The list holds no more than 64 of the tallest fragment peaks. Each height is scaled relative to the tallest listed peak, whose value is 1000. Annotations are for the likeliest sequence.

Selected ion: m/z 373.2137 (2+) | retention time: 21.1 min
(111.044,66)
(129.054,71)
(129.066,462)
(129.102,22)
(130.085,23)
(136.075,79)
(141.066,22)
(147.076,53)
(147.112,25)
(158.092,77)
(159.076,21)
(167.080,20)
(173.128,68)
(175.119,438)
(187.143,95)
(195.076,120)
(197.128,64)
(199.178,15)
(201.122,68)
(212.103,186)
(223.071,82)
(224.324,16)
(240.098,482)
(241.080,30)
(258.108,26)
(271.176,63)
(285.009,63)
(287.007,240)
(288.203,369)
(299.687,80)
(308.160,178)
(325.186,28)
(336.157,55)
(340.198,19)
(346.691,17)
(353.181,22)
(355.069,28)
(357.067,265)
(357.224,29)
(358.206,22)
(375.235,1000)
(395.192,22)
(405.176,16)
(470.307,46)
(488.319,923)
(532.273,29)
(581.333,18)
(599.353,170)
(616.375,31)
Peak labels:
175.119 → y(1) +R
288.203 → y(2) +L
375.235 → y(3) +S
488.319 → y(4) +L
129.066 → b(2) +AG
258.108 → b(3) +E
158.092 → y(1)-NH3
271.176 → y(2)-NH3
357.224 → y(3)-H2O
358.206 → y(3)-NH3
470.307 → y(4)-H2O
599.353 → y(5)-H2O
240.098 → b(3)-H2O
353.181 → b(4)-H2O
173.128 → internal LS-CO
201.122 → internal LS
ID: AGELSLR
Chance of being right: 0.98
Modifications: none; Error: -0.2 ppm; Bonds covered: 5 of 6; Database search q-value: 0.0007; Neutral mass: 744.413 Da; Residues whose order the peaks leave open: A1-G2

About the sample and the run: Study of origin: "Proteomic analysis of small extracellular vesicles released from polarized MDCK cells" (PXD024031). Sample: Canis lupus familiaris. Digest: trypsin. What were the spectra measured on? Q Exactive.